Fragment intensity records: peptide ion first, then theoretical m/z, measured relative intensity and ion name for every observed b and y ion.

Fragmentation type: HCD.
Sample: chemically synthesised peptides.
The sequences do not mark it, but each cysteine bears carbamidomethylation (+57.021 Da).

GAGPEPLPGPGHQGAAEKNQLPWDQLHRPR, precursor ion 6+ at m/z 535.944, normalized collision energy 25
- [129.0659, 85] (b2)
- [186.0873, 40] (b3)
- [272.1717, 33] (y2)
- [283.1401, 67] (b4)
- [402.2160, 45] (y9+++)
- [403.7408, 149] (y6++)
- [412.1827, 425] (b5)
- [509.2354, 606] (b6)
- [551.2778, 34] (b18+++)
- [554.2939, 39] (y8++)
- [563.3095, 65] (y13+++)
- [589.2921, 57] (b19+++)
- [602.8203, 1000] (y9++)
- [606.3237, 96] (y14+++)
- [622.3195, 215] (b7)
- [630.0027, 35] (y15+++)
- [653.6818, 39] (y16+++)
- [659.3624, 257] (y10++)
- [672.6889, 87] (y17+++)
- [715.3751, 124] (y18+++)
- [719.3723, 66] (b8)
- [723.3917, 201] (y11++)
- [761.0614, 52] (y19+++)
- [780.0686, 51] (y20+++)
- [780.4131, 323] (y12++)
- [812.4195, 166] (y21+++)
- [831.4266, 139] (y22+++)
- [844.4606, 58] (y13++)
- [863.7776, 156] (y23+++)
- [1008.5297, 39] (y17++)

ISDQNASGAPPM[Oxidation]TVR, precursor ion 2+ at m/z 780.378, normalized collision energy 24
- [175.1190, 50] (y1)
- [201.1234, 18] (b2)
- [274.1874, 15] (y2)
- [316.1503, 13] (b3)
- [375.2350, 24] (y3)
- [444.2089, 49] (b4)
- [522.2704, 4] (y4)
- [558.2518, 57] (b5)
- [558.7770, 2] (y11++)
- [619.3232, 53] (y5)
- [622.8062, 20] (y12++)
- [629.2889, 94] (b6)
- [680.3197, 14] (y13++)
- [716.3760, 1000] (y6)
- [723.8357, 16] (y14++)
- [773.3424, 23] (b8)
- [787.4131, 86] (y7)
- [844.3795, 113] (b9)
- [844.4346, 163] (y8)
- [931.4666, 361] (y9)
- [941.4323, 9] (b10)
- [1002.5037, 128] (y10)
- [1116.5466, 88] (y11)
- [1185.5205, 6] (b12)
- [1244.6052, 6] (y12)
- [1286.5681, 2] (b13)
- [1359.6321, 6] (y13)
- [1385.6366, 13] (b14)
- [1446.6642, 3] (y14)

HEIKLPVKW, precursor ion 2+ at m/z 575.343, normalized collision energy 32
- [205.0972, 1000] (y1)
- [267.1088, 761] (b2)
- [333.1921, 639] (y2)
- [359.7159, 172] (b6++)
- [380.1928, 220] (b3)
- [409.2502, 117] (b7++)
- [473.2976, 472] (b8++)
- [508.2878, 158] (b4)
- [529.3133, 279] (y4)
- [621.3719, 375] (b5)
- [817.4930, 423] (b7)
- [883.5764, 128] (y7)
- [1012.6190, 194] (y8)

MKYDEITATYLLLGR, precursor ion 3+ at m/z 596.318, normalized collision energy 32
- [175.1190, 123] (y1)
- [229.6579, 12] (y4++)
- [232.1404, 318] (y2)
- [260.1427, 70] (b2)
- [334.1414, 13] (b5++)
- [345.2245, 556] (y3)
- [367.7316, 15] (y6++)
- [423.2061, 42] (b3)
- [441.2073, 54] (b7++)
- [458.3085, 1000] (y4)
- [476.7259, 16] (b8++)
- [527.2497, 32] (b9++)
- [538.2330, 47] (b4)
- [571.3926, 830] (y5)
- [667.2756, 98] (b5)
- [734.4559, 444] (y6)
- [780.3597, 158] (b6)
- [835.5036, 261] (y7)
- [881.4073, 86] (b7)
- [906.5407, 143] (y8)
- [952.4445, 105] (b8)
- [1007.5884, 84] (y9)
- [1053.4921, 109] (b9)
- [1216.5554, 85] (b10)
- [1329.6395, 38] (b11)

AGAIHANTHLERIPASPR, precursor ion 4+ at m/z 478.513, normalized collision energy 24
- [129.0659, 52] (b2)
- [175.1190, 18] (y1)
- [200.1030, 84] (b3)
- [264.1505, 16] (y5++)
- [313.1870, 41] (b4)
- [392.5596, 53] (y10+++)
- [426.2422, 33] (y11+++)
- [430.2408, 17] (y4)
- [437.2199, 60] (b9++)
- [450.2459, 52] (b5)
- [462.2530, 23] (b13+++)
- [463.2643, 117] (y8++)
- [464.2565, 57] (y12+++)
- [487.9355, 194] (y13+++)
- [493.7620, 27] (b10++)
- [519.8063, 278] (y9++)
- [527.2936, 23] (y5)
- [533.6218, 1000] (y14+++)
- [571.3165, 172] (y15+++)
- [588.3358, 36] (y10++)
- [594.9956, 210] (y16+++)
- [614.0027, 350] (y17+++)
- [635.3260, 21] (b7)
- [636.3338, 14] (b12++)
- [695.8811, 32] (y12++)
- [731.3997, 72] (y13++)
- [736.3737, 26] (b8)
- [799.9291, 14] (y14++)

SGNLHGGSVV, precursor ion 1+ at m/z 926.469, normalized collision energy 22
- [509.2467, 769] (b5)
- [555.2885, 430] (y6)
- [566.2681, 187] (b6)
- [623.2896, 219] (b7)
- [668.3726, 98] (y7)
- [710.3217, 423] (b8)
- [809.3900, 1000] (b9)

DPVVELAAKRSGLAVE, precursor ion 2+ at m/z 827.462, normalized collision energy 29
- [148.0604, 35] (y1)
- [213.0870, 208] (b2)
- [247.1288, 57] (y2)
- [312.1554, 828] (b3)
- [411.2238, 380] (b4)
- [501.2906, 17] (y10++)
- [540.2664, 467] (b5)
- [557.8326, 64] (y11++)
- [575.3035, 11] (y6)
- [612.3408, 15] (b12++)
- [622.3539, 94] (y12++)
- [653.3505, 249] (b6)
- [668.8828, 67] (b13++)
- [671.8881, 275] (y13++)
- [704.4014, 137] (b14++)
- [721.4223, 71] (y14++)
- [724.3876, 161] (b7)
- [731.4046, 197] (y7)
- [753.9355, 236] (b15++)
- [769.9487, 1000] (y15++)
- [795.4247, 100] (b8)
- [859.4996, 192] (y8)
- [930.5367, 362] (y9)
- [1001.5738, 513] (y10)
- [1079.6207, 48] (b10)
- [1114.6578, 335] (y11)
- [1166.6528, 14] (b11)
- [1223.6743, 16] (b12)
- [1243.7004, 466] (y12)
- [1336.7583, 12] (b13)
- [1342.7689, 205] (y13)
- [1407.7954, 10] (b14)
- [1441.8373, 33] (y14)

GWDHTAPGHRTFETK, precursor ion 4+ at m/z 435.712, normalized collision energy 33
- [147.1128, 410] (y1)
- [244.1080, 203] (b2)
- [248.1605, 622] (y2)
- [248.6006, 19] (b4++)
- [306.8312, 41] (y7+++)
- [358.1893, 267] (y9+++)
- [377.2031, 38] (y3)
- [459.7432, 161] (y7++)
- [461.2372, 139] (y12+++)
- [488.2540, 399] (y8++)
- [496.1939, 52] (b4)
- [499.5795, 124] (y13+++)
- [524.2715, 46] (y4)
- [536.7803, 1000] (y9++)
- [572.2989, 206] (y10++)
- [597.2416, 90] (b5)
- [608.7839, 28] (b11++)
- [622.8228, 200] (y11++)
- [668.2787, 81] (b6)
- [682.3182, 98] (b12++)
- [691.3522, 20] (y12++)
- [781.4203, 49] (y6)
- [918.4792, 29] (y7)
- [975.5007, 78] (y8)
- [1072.5535, 77] (y9)

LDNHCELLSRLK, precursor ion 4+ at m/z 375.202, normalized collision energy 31
- [147.1128, 73] (y1)
- [229.1183, 26] (b2)
- [252.1686, 24] (y4++)
- [260.1969, 35] (y2)
- [308.7107, 68] (y5++)
- [340.1953, 33] (y8+++)
- [365.2527, 22] (y6++)
- [385.1503, 11] (b6++)
- [385.8816, 16] (y9+++)
- [416.2980, 61] (y3)
- [423.8959, 18] (y10+++)
- [462.2383, 32] (y11+++)
- [503.3300, 1000] (y4)
- [509.7893, 37] (y8++)
- [578.3188, 68] (y9++)
- [616.4141, 759] (y5)
- [635.3403, 31] (y10++)
- [729.4981, 128] (y6)
- [769.2933, 112] (b6)
- [858.5407, 38] (y7)
- [1018.5714, 32] (y8)

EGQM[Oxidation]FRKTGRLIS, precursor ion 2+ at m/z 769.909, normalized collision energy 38
- [187.0713, 180] (b2)
- [219.1339, 155] (y2)
- [315.1299, 397] (b3)
- [465.7958, 251] (y8++)
- [539.3300, 677] (y9++)
- [545.3406, 1000] (y5)
- [604.3036, 250] (b10++)
- [646.3882, 807] (y6)
- [660.8457, 218] (b11++)
- [676.8770, 594] (y11++)
- [705.3878, 168] (y12++)
- [717.3878, 282] (b12++)
- [774.4832, 999] (y7)

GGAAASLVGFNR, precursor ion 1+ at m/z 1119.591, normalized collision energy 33
- [175.1190, 1000] (y1)
- [186.0873, 125] (b3)
- [257.1244, 336] (b4)
- [289.1619, 201] (y2)
- [328.1616, 396] (b5)
- [415.1936, 489] (b6)
- [436.2303, 144] (y3)
- [493.2518, 500] (y4)
- [528.2776, 445] (b7)
- [592.3202, 262] (y5)
- [627.3461, 207] (b8)
- [684.3675, 126] (b9)
- [705.4042, 184] (y6)
- [792.4363, 141] (y7)
- [831.4359, 66] (b10)
- [863.4734, 132] (y8)
- [934.5105, 111] (y9)
- [945.4789, 26] (b11)
- [1005.5476, 64] (y10)
- [1062.5691, 36] (y11)